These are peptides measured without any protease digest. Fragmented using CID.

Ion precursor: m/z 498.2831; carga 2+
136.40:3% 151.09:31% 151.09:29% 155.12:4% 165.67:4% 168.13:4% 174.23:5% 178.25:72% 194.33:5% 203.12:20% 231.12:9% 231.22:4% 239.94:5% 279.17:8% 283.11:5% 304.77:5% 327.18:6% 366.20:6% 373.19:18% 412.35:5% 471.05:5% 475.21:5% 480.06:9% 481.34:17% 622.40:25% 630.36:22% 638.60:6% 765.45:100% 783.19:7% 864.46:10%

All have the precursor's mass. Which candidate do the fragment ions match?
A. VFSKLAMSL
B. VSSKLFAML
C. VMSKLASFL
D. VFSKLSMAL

Best fit: C
Matched b and y ions stand at 1 for A, 1 for B, 6 for C and 1 for D.

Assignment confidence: 0.99
What each peak is:
ion	m/z
y(7)	765.45
b(6)	630.36
a(2)	203.12
b(8)	864.46
b(2)	231.12
y(2)	279.17
y(3)	366.20